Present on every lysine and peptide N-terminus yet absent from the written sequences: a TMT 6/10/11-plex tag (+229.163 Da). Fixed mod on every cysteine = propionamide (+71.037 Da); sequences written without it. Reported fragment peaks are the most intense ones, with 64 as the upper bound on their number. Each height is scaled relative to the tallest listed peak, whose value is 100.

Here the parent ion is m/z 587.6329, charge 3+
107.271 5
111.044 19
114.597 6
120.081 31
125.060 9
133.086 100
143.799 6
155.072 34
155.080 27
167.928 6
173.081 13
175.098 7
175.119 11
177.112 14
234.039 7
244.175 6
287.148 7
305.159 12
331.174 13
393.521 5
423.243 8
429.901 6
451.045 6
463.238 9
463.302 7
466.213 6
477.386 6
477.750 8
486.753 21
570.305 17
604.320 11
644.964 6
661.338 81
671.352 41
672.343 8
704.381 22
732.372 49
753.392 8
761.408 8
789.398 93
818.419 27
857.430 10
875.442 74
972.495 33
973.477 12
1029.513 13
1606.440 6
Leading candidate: SETGGAGPGFTFTFR, probability 99%
Modifications: only the fixed ones | Chemical formula: C77[13C]4H118N19[15N]O24 | Mass error: +2.1 ppm | Matched intensity: 62% | Source protein: DnaJ homolog subfamily B member 2 (Dnajb2, Q9QYI5) | Location: 83-97 | Species: Mus musculus
Peak labels:
| m/z | ion |
|---|---|
| 120.081 | immonium F |
| 155.080 | int GP |
| 175.119 | y1 |
| 305.159 | y2-NH3 |
| 477.750 | y8-H2O++ |
| 486.753 | y8++ |
| 570.305 | y4 |
| 604.320 | b4 |
| 661.338 | b5 |
| 671.352 | y5 |
| 704.381 | a6 |
| 732.372 | b6 |
| 789.398 | b7 |
| 818.419 | y6 |
| 857.430 | y7-H2O |
| 875.442 | y7 |
| 972.495 | y8 |
| 1029.513 | y9 |

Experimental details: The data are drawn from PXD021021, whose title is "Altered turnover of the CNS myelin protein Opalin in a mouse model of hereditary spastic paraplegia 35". Source organism: Mus musculus. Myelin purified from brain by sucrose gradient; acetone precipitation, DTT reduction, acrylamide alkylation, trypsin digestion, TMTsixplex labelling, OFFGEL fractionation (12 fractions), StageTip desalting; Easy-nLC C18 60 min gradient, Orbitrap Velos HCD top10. Sample details: material: brain myelin; mixed conditions: wild type and FA2H knockout at 6, 13 and 17 months. The digest was prepared with trypsin. The mass spectrometer used for acquisition was LTQ Orbitrap Velos. Fragments with a clear isotope pattern were recalculated as singly charged ions.